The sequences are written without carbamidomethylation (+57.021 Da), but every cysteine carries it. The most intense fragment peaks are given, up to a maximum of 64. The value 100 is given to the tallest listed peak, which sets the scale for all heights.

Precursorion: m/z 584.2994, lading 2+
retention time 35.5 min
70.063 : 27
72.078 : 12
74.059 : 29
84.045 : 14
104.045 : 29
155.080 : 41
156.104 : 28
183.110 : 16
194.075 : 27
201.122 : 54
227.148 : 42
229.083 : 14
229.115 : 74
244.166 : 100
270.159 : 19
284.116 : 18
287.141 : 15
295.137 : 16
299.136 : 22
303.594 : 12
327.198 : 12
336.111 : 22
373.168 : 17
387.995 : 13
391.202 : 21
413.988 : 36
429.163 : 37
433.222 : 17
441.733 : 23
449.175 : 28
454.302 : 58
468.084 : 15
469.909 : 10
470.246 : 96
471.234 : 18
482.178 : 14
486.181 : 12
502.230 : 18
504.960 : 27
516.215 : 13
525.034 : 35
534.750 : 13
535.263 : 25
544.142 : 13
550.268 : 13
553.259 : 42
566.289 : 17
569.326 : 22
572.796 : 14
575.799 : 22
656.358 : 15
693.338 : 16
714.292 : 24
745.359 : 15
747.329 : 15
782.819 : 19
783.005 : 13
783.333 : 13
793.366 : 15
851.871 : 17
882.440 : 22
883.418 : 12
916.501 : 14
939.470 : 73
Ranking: {"VEGPESDPLPK": 0.99}
Mods: none
Elemental formula: C51H82N12O19
Mass error: +2.0 ppm
Explained intensity: 41%
From protein: Altered inheritance of mitochondria protein 32 (L484_020571, W9SPZ8)
Location: 106-116
Order not fixed by the main ion series: V1-E2, P4-E5, P8-L9, P10-K11
Ions assigned:
70.063 : 27 [immonium P]
72.078 : 12 [immonium V]
74.059 : 29 [?]
84.045 : 14 [immonium E-18]
104.045 : 29 [?]
155.080 : 41 [?]
156.104 : 28 [?]
183.110 : 16 [?]
194.075 : 27 [?]
201.122 : 54 [a2]
227.148 : 42 [?]
229.083 : 14 [?]
229.115 : 74 [b2]
244.166 : 100 [y2]
270.159 : 19 [?]
284.116 : 18 [?]
287.141 : 15 [?]
295.137 : 16 [?]
299.136 : 22 [?]
303.594 : 12 [?]
327.198 : 12 [?]
336.111 : 22 [?]
373.168 : 17 [?]
387.995 : 13 [?]
391.202 : 21 [?]
413.988 : 36 [?]
429.163 : 37 [int. PESD]
433.222 : 17 [y8-17(2+)]
441.733 : 23 [y8(2+)]
449.175 : 28 [?]
454.302 : 58 [y4]
468.084 : 15 [?]
469.909 : 10 [?]
470.246 : 96 [y9(2+)]
471.234 : 18 [?]
482.178 : 14 [?]
486.181 : 12 [?]
502.230 : 18 [?]
504.960 : 27 [?]
516.215 : 13 [?]
525.034 : 35 [?]
534.750 : 13 [?]
535.263 : 25 [?]
544.142 : 13 [?]
550.268 : 13 [?]
553.259 : 42 [?]
566.289 : 17 [?]
569.326 : 22 [y5]
572.796 : 14 [?]
575.799 : 22 [?]
656.358 : 15 [y6]
693.338 : 16 [?]
714.292 : 24 [b7]
745.359 : 15 [?]
747.329 : 15 [?]
782.819 : 19 [?]
783.005 : 13 [?]
783.333 : 13 [?]
793.366 : 15 [?]
851.871 : 17 [?]
882.440 : 22 [y8]
883.418 : 12 [?]
916.501 : 14 [?]
939.470 : 73 [y9]

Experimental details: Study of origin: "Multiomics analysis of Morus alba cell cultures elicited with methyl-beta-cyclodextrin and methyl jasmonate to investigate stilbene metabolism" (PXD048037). The sample material stems from Morus alba. Proteins were cut into peptides with trypsin. Instrument used: 6550 iFunnel Q-TOF LC/MS. Fragmentation used: CID.